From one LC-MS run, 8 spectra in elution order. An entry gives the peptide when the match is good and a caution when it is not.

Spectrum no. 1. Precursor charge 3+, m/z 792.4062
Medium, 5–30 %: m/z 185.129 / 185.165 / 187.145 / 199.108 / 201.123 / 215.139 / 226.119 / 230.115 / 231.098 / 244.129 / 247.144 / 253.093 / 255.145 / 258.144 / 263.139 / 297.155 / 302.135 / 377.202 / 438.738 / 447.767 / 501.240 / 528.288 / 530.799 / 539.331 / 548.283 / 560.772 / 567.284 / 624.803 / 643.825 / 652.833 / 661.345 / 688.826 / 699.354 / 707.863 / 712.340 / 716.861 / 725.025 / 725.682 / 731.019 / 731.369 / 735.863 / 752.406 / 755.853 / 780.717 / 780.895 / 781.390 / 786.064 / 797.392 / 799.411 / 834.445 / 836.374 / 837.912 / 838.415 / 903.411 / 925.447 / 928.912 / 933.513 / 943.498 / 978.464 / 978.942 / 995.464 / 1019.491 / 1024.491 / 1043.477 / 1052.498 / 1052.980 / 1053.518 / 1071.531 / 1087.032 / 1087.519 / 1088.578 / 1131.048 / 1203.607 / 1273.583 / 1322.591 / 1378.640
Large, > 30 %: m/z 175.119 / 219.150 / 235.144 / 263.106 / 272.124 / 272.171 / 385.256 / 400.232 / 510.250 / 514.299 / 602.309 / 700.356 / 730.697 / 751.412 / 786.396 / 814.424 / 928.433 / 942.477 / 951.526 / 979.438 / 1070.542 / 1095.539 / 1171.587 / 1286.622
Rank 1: LAPTRPDLSHDTQQNWEIPR with an M+1 precursor
Est. probability: 99%
Share of listed intensity explained: 50% | Bonds covered: 16 of 19 | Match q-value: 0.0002 | Source protein: Tyrosine protein-kinase src-1 (src-1, G5EE56) | Location: 240-259 | Measured neutral mass: 2374.197 Da (M+1 peak)
Labelled peaks:
y2+	272.171
y18++	1095.539
y9+	1171.587
y7+	942.477
y6+	814.424
y10+	1286.622
y1+	175.119
parent-NH3+++	786.396
b9+	951.526
y3+	385.256
b7+	751.412
y18+++	730.697
y4+	514.299
y8+	1070.542
b11++	602.309
b2+	185.129
y18-NH3++	1087.032
y2-NH3+	255.145
b14++ M+1	781.390
parent-H2O+++	786.064
internal PT	199.108
b15++ M+1	838.415
b17++	995.464
internal LS	201.123
y12++	755.853
y11++	712.340
y19++	1131.048
b12++	652.833
b14++	780.895
y8-NH3+	1053.518
b15++	837.912
internal HD	253.093
b13++	716.861
b9-H2O+	933.513
internal TQ	230.115
b10+	1088.578
b5+	539.331
b11+	1203.607
b12-H2O++	643.825
b13-H2O++	707.863
y6-NH3+	797.392
y7-NH3+	925.447

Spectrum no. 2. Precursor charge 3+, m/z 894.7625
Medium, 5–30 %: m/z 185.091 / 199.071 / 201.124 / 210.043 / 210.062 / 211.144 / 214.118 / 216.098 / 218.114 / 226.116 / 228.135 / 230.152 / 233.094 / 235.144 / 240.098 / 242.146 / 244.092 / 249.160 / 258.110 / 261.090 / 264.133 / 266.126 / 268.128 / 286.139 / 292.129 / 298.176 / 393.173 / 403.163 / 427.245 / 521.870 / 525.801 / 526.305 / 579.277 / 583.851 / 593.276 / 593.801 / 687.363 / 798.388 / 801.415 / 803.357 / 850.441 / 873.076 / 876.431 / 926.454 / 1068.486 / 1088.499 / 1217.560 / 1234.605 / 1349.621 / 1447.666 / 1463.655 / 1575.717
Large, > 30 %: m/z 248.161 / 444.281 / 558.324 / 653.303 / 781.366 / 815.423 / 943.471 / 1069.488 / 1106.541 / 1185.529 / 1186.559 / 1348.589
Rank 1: MEAALHQPSGYYVQYQQENPVTK with an M+1 precursor
Est. probability: 99%
Share of listed intensity explained: 64% | Bonds covered: 14 of 22 | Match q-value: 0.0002 | Source protein: CCHC-type domain-containing protein (CELE_F15D4.5, Q93513) | Location: 322-344 | Measured neutral mass: 2681.266 Da (M+1 peak)
Labelled peaks:
b7+	781.366
y4+	444.281
b11+	1185.529
y9+	1106.541
b12+	1348.589
y2+	248.161
y8+	943.471
b6+	653.303
y7+	815.423
y5+	558.324
b21++	1217.560
y8-NH3+	926.454
b11++	593.276
y7-NH3+	798.388
y6+	687.363
b13+	1447.666
y10+	1234.605
internal QE-H2O	240.098
internal QY	292.129
internal QY-CO	264.133
internal EN	244.092
a2+	233.094
b2+	261.090
internal QP	226.116
internal VQ	228.135
y2-H2O+	230.152
internal VT	201.124
b14+	1575.717
b4+	403.163
internal HQ	266.126
internal QE	258.110
internal EN-CO	216.098
internal PVT	298.176
internal PS	185.091

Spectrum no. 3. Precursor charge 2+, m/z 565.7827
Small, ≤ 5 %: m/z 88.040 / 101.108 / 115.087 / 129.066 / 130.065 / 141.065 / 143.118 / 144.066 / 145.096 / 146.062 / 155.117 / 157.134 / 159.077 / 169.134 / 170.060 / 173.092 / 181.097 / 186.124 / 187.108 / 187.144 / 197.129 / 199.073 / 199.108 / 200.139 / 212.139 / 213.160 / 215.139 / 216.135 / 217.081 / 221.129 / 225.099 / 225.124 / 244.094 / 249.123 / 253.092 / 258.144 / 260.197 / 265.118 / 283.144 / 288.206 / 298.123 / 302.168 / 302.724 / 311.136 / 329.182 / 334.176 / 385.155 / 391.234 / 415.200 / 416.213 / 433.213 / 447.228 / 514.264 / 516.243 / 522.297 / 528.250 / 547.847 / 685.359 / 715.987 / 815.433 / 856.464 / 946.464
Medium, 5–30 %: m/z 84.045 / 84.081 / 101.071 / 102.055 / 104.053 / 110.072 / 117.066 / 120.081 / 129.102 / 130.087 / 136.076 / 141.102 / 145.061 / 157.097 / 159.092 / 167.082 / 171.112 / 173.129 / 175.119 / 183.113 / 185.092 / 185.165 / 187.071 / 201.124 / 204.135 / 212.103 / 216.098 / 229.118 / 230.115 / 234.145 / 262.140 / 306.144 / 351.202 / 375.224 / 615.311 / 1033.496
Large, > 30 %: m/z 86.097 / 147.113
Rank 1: PSMSITYFGK
Est. probability: 99%
Error: +2.7 ppm | Share of listed intensity explained: 57% | Bonds covered: 8 of 9 | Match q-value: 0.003 | Source protein: Protein F37C4.5 (CELE_ZK1055.7, O76449) | Location: 242-251 | Measured neutral mass: 1129.551 Da
Labelled peaks:
imm. L/I	86.097
y1+	147.113
y1-H2O+	129.102
imm. F	120.081
imm. Y	136.076
imm. K-NH3	84.081
y1-NH3+	130.087
internal SI	201.124
a2+	157.097
y3+	351.202
internal SI-CO	173.129
imm. M	104.053
y2+	204.135
b2+	185.092
internal SI-H2O	183.113
b2-H2O+	167.082
y9+	1033.496
y5+	615.311
internal YF-CO	283.144
y2-NH3+	187.108
y3-NH3+	334.176
y7+	815.433
y8+	946.464
internal IT	215.139
y4+	514.264
internal IT-CO	187.144
internal SIT	302.168
internal IT-H2O	197.129
y2-H2O+	186.124
internal MSIT	433.213
imm. K	101.108
b5+	516.243
internal YF	311.136
internal TY	265.118
b4-H2O+	385.155
b3-H2O+	298.123

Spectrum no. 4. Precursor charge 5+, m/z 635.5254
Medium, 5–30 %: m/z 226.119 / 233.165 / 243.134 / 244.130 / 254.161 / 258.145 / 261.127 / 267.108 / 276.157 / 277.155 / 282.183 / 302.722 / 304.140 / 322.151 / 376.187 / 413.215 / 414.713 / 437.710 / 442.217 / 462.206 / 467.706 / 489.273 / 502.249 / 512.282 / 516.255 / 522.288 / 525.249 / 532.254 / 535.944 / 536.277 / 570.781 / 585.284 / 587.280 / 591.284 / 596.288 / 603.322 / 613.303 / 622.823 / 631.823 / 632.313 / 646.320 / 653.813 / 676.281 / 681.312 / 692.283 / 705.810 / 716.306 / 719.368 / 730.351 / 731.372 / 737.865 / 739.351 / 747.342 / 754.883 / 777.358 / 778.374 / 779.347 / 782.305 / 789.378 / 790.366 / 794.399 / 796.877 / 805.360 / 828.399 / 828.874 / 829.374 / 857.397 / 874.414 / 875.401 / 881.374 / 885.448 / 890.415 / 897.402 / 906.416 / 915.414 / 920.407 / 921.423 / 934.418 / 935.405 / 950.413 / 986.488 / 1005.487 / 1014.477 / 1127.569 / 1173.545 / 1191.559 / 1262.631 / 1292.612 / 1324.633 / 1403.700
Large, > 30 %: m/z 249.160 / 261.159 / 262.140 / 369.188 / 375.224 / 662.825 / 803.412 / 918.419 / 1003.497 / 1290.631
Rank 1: YLEANDRIESVLYPALPSHPQHEVHEK with an M+2 precursor
Est. probability: 99%
Share of listed intensity explained: 44% | Bonds covered: 15 of 26 | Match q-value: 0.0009 | Source protein: Putative cystathionine gamma-lyase 2 (cth-2, P55216) | Location: 270-296 | Measured neutral mass: 3172.591 Da (M+2 peak)
Labelled peaks:
y11++	662.825
y14++	803.412
a2+	249.160
y8+	1003.497
b11+	1290.631
y14+++ M+1	536.277
b2+	277.155
y12++	719.368
y13++	754.883
y14+++	535.944
b10++	596.288
y3+	413.215
b10-H2O++	587.280
b10+	1191.559
b12+	1403.700
y8++	502.249
y11+	1324.633
internal PAL	282.183
y2-H2O+	258.145
y14-H2O++	794.399
internal PSH-H2O	304.140
y9++	570.781
b10-H2O+	1173.545
a11+	1262.631
y11-H2O++	653.813
y6+	778.374
y2+	276.157
internal PSH	322.151
internal PALPSH	603.322
b5+	591.284
y4+	512.282
y11+++	442.217

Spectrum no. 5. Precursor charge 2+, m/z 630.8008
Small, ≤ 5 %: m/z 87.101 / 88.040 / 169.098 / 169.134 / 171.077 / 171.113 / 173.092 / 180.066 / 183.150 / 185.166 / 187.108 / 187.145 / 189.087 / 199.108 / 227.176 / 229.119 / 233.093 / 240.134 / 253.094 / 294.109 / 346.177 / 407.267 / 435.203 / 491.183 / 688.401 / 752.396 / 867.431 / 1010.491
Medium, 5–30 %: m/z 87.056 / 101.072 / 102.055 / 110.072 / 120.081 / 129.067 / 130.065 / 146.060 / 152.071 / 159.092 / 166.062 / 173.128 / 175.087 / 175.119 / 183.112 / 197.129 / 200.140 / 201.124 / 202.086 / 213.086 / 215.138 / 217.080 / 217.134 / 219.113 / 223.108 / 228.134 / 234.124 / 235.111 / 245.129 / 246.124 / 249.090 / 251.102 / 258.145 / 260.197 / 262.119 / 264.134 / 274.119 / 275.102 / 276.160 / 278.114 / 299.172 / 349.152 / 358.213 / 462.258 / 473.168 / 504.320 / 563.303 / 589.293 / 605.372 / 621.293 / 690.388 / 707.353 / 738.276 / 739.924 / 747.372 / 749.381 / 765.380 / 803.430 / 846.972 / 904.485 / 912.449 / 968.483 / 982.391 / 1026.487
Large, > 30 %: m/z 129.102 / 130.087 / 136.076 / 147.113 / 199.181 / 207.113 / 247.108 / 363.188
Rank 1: AYNFW[+15.9949]TVSEK
Est. probability: 75%
Measured neutral mass: 1259.587 Da
Labelled peaks:
imm. Y	136.076
y1+	147.113
a2+	207.113
y1-H2O+	129.102
y1-NH3+	130.087
y3+	363.188
imm. F	120.081
y5+	563.303
b2+	235.111
imm. N	87.056
y4+	462.258
b3+	349.152
y2-H2O+	258.145
imm. W	159.092
imm. E	102.055
y2+	276.160
y6+	765.380
y6-H2O+	747.372
y8+	1026.487
y7+	912.449

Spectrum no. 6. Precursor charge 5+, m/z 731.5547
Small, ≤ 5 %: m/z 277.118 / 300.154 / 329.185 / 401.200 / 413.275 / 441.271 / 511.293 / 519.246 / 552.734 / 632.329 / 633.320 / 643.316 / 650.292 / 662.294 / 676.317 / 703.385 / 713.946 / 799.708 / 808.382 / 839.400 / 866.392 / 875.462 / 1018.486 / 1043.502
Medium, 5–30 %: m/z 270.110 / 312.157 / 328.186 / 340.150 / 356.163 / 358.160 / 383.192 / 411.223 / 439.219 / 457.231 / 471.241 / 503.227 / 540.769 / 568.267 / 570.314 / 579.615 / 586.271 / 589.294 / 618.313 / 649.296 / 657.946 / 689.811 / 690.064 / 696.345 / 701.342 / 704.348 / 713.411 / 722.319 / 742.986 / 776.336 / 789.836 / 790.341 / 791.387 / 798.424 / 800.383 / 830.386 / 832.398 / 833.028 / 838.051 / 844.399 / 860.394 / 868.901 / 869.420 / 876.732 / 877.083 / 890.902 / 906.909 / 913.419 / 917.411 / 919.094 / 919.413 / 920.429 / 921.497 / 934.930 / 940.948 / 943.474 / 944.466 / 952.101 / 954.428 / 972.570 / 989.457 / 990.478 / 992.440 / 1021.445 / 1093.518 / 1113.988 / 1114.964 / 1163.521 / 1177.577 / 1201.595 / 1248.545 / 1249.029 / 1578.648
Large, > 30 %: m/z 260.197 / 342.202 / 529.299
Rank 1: VLEVEVEVGADN[+0.9840]GHQQIFHGEGEPHIEGDPGDLK with an M+2 precursor
Est. probability: 65%
Other candidates: VLEVEVEVGADNGHQQIFHGEGEPHIEGDPGDLK with an M+3 precursor (confidence 15%)
Source protein: DnaJ homolog dnj-20 (dnj-20, Q8MPX3) | Location: 206-239 | Measured neutral mass: 3652.737 Da (M+2 peak)
Labelled peaks, assuming the first:
y5+	529.299
y2+	260.197
b3+	342.202
internal EVE	358.160
y11++	589.294
y26+++	919.094
internal EVE-H2O	340.150
internal PHIEGD	649.296
y8+	830.386
y9+	943.474
internal EVEV	457.231
internal GDP	270.110
y27+++	952.101
y23+++	838.051
y7+	701.342
internal VEV	328.186
y17++	917.411
y11+	1177.577
internal LEVE	471.241
y10++	540.769
internal PGDL	383.192
y20-NH3++	1093.518
b7+	798.424
b16-H2O++	844.399
b5+	570.314
b19-NH3++	1043.502
y22+++	799.708
b4+	441.271
y5-H2O+	511.293
a4+	413.275
internal IEG	300.154

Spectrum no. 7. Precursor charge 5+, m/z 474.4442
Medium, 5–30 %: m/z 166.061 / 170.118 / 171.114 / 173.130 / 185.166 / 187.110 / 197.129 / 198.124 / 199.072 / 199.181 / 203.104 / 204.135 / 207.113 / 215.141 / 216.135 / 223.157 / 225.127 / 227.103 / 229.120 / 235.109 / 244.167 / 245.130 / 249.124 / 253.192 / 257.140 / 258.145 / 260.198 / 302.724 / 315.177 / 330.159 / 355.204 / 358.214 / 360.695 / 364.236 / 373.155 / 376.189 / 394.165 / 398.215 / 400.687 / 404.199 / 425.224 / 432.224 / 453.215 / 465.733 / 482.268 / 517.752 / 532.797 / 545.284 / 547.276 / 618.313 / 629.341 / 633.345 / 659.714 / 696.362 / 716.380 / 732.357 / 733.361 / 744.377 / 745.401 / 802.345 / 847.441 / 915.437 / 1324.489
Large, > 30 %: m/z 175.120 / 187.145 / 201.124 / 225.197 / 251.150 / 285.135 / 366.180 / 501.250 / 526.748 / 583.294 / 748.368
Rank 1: FHIDSSDLHILPEFSKPPC[+57.0215]K with an M+1 precursor
Est. probability: 99%
Share of listed intensity explained: 31% | Bonds covered: 12 of 19 | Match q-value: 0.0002 | Source protein: Solute carrier family 12 protein B0303.11 (B0303.11, P34261) | Location: 800-819 | Measured neutral mass: 2367.185 Da (M+1 peak)
Labelled peaks:
y4+	501.250
b2+	285.135
b10++	583.294
b9++	526.748
internal HID	366.180
y3+	404.199
y9++	545.284
y5++	315.177
y7++	432.224
y6+	716.380
b8+	915.437
b3+	398.215
internal HIDS	453.215
internal LHI	364.236
y5+	629.341
a2+	257.140
b7+	802.345

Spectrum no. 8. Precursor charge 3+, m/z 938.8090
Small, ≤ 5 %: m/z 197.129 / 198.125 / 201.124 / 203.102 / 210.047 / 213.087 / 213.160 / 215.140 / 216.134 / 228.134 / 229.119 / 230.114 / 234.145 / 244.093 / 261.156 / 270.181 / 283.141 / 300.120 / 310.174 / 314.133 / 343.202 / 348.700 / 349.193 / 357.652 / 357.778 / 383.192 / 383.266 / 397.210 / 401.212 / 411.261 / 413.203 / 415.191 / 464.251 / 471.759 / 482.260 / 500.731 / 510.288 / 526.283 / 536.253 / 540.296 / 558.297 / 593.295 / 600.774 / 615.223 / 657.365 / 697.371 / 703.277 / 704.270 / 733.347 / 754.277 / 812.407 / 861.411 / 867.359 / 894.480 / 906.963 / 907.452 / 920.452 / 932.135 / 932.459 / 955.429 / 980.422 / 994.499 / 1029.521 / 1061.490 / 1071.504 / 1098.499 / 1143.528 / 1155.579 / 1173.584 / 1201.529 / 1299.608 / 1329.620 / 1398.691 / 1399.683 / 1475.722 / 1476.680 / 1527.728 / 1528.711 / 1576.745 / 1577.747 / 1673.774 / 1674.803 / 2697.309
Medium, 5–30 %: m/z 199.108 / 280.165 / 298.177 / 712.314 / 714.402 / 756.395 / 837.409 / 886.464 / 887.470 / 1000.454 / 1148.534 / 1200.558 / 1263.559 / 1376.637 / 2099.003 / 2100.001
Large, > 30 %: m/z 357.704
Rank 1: REEIIDEDAEVVELTELDPQASRR with an M+2 precursor
Est. probability: 90%
Share of listed intensity explained: 45% | Bonds covered: 10 of 23 | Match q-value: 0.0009 | Source protein: DNaJ domain (Prokaryotic heat shock protein) (dnj-12, O45502) | Location: 350-373 | Measured neutral mass: 2813.405 Da (M+2 peak)
Labelled peaks:
y6++	357.704
b18+ M+1	2100.001
b18+	2099.003
b8+	1000.454
y6+	714.402
b10+	1200.558
b6+	756.395
parent-NH3+++	932.459
y16++	906.963
y6-NH3+	697.371
y6-NH3++	349.193
b13+	1527.728
b11+	1299.608
y8++	471.759
b9++	536.253
y7-NH3+	812.407
b12+ M+1	1399.683
b12+	1398.691
parent-H2O+++	932.135
b3+	415.191
b8++	500.731
b9+	1071.504
y10-NH3+	1155.579
y6-H2O++	348.700
b10++	600.774

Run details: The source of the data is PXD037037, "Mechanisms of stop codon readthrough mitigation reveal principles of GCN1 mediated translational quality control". Organisms in this study: Caenorhabditis elegans and Homo sapiens. Digestion enzyme: trypsin. Instrument and fragmentation method: Q Exactive HF, HCD.